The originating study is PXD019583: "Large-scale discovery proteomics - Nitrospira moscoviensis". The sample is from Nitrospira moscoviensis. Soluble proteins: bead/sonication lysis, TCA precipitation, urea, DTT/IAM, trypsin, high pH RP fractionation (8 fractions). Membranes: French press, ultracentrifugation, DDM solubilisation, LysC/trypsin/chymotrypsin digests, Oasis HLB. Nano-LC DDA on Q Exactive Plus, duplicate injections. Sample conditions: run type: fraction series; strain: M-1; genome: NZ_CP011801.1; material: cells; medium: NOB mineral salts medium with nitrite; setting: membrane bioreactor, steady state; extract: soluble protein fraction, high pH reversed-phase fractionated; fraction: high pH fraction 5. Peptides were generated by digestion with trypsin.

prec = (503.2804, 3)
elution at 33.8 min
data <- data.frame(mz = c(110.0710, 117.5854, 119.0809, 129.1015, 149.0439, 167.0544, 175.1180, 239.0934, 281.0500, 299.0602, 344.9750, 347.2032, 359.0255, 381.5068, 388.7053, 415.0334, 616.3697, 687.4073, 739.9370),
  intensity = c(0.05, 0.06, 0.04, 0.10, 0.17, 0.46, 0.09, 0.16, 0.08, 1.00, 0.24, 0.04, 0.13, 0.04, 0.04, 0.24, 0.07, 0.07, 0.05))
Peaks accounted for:
  175.1180 y1 +R
  347.2032 y3 +TA
  616.3697 y6 +GVI
  687.4073 y7 +A
  110.0710 immonium H
Best match: QKHGADAIAGVITAR
ID confidence: probable, 90%
Next best: -
Modifications: none; Formula: C64H110N22O20; Calculated mass: 1506.8267 Da; Mass error: -4.8 ppm; Intensity explained: 10%; Cleavages seen: 4 of 14; Source protein: Putative NADH-quinone oxidoreductase, subunit G (NITMOv2_0163, A0A0K2G6N0); Taxon: Nitrospira moscoviensis; Precursor neutral mass: 1506.819 Da; Residues the ladder does not order: Q1-I8, G10-I12, T13-A14